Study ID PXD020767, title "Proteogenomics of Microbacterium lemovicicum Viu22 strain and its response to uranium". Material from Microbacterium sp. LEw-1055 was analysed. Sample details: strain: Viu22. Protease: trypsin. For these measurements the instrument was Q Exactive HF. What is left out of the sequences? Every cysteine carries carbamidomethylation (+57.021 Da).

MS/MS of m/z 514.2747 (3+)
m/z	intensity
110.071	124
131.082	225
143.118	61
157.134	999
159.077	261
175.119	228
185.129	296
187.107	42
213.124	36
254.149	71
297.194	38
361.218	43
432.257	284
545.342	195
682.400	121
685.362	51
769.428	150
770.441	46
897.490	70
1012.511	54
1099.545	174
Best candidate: ALSAVSDQSHIASVR, 99%
Chemical formula: C64H109N21O23 | Mass error: +1.1 ppm | Explained intensity: 93% | Backbone bonds with an ion: 10 of 14 | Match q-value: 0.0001 | Neutral mass: 1539.802 Da | Residues whose order the peaks leave open: A1-L2, S3-V5, S13-V14
Peak assignments:
mz,ion
110.071,imm. H
131.082,internal SA-CO
157.134,a2
159.077,internal SA
175.119,y1
185.129,b2
187.107,internal VS
254.149,b3-H2O
361.218,y3
432.257,y4
545.342,y5
682.400,y6
769.428,y7
897.490,y8
1012.511,y9
1099.545,y10